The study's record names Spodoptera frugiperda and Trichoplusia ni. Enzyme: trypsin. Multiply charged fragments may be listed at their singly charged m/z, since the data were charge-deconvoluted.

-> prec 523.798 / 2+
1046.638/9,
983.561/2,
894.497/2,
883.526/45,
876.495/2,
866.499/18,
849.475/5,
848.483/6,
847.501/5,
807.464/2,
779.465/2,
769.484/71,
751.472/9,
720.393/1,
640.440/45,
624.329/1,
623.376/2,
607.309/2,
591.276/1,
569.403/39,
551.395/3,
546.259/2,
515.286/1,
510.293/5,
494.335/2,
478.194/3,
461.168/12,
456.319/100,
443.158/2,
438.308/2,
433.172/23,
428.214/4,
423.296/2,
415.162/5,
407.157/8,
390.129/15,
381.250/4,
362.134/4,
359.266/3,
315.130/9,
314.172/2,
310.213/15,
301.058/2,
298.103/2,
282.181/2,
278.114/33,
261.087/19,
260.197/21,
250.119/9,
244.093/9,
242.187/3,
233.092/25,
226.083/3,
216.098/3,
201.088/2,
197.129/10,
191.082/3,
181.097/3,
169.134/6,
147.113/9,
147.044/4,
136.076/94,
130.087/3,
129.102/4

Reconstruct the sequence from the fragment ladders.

Precursor record: m/z 523.798 | charge 2+ | neutral mass 1045.581 Da.

We read the y series from the C-terminus, starting from water plus a proton (19.018):
y1 147.113: +128.095 = K
y2 260.197: +113.084 = L/I
y3 359.266: +99.069 = V
y4 456.319: +97.053 = P
y5 569.403: +113.084 = L/I
y6 640.440: +71.037 = A
y7 769.484: +129.044 = E
y8 883.526: +114.042 = N
Delta (MH+ - last y): 163.06 = Y

b series, read from the N-terminus, starting from a proton (1.007):
b2 278.114: +277.107 = a gap consistent with N + Y
b3 407.157: +129.043 = E
b4 478.194: +71.037 = A
b5 591.276: +113.082 = L/I

Assigned peptide YNEALPVLK, theoretical mass 1045.581 Da. The ladders do not distinguish L from I.

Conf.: 0.99
Labelled peaks:
y1 +K: 147.113
y2 +L: 260.197
y3 +V: 359.266
y4 +P: 456.319
y5 +L: 569.403
y6 +A: 640.440
y7 +E: 769.484
y8 +N: 883.526
b2 +YN: 278.114
b3 +E: 407.157
b4 +A: 478.194
b5 +L: 591.276
y1-H2O: 129.102
y1-NH3: 130.087
y2-H2O: 242.187
y4-H2O: 438.308
y7-H2O: 751.472
y8-NH3: 866.499
b2-NH3: 261.087
b3-NH3: 390.129
b4-NH3: 461.168
a2: 250.119
p-NH3^2: 515.286
PV-CO internal: 169.134
PV internal: 197.129
EA internal: 201.088
NE-CO internal: 216.098
NE-H2O internal: 226.083
NE internal: 244.093
ALP internal: 282.181
LPV internal: 310.213
EAL internal: 314.172
NEA internal: 315.130
ALPV internal: 381.250
LPVL internal: 423.296
NEAL internal: 428.214
imm. Y: 136.076